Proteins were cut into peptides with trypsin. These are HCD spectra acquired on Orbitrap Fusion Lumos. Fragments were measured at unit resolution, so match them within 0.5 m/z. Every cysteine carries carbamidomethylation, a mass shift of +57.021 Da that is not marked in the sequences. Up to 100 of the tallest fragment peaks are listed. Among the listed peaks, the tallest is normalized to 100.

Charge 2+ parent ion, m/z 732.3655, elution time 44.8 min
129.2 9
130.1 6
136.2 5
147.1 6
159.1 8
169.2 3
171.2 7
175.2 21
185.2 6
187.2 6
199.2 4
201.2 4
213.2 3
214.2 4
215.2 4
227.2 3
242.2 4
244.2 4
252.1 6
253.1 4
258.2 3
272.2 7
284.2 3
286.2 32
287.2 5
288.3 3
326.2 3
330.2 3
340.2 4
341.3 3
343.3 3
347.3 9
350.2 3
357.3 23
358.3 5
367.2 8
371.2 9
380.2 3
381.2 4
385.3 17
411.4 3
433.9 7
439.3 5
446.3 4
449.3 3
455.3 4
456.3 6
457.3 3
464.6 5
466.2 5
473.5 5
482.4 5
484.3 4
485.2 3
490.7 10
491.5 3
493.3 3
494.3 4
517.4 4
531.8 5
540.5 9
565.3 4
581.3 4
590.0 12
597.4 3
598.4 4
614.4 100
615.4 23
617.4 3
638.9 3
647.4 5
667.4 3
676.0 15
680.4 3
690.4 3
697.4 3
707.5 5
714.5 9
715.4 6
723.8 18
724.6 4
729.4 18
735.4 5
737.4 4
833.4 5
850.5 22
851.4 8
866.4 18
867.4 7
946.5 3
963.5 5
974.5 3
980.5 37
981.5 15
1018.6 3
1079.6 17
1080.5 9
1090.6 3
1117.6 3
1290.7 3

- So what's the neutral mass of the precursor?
  1462.716 Da. Working: subtract the proton mass 1.00728 from the m/z, then multiply by 2.

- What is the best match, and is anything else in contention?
  IGDVVNHDPAVGDR
ID confidence: 99%
Other contenders: none close

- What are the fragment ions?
  171.2: b2; 175.2: y1; 258.2: a3; 272.2: y2-H2O; 286.2: b3; 330.2: y3-NH3; 347.3: y3; 357.3: a4; 367.2: b4-H2O; 385.3: b4; 446.3: y4; 456.3: a5; 484.3: b5; 490.7: y9²⁺; 517.4: y5; 540.5: y10²⁺; 581.3: b6-NH3; 590.0: y11²⁺; 597.4: y6-NH3; 598.4: b6; 614.4: y6; 615.4: y6+i; 676.0: y13²⁺; 707.5: a7; 729.4: y7; 735.4: b7; 833.4: b8-NH3; 850.5: b8; 851.4: b8+i; 866.4: y8; 867.4: y8+i; 963.5: y9-NH3; 980.5: y9; 981.5: y9+i; 1018.6: b10; 1079.6: y10; 1080.5: y10+i; 1117.6: b11

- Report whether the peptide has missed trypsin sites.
  No missed sites.

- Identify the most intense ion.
  The signal at m/z 614.4 corresponds to y6, namely the last 6 residues (PAVGDR), charge 1+.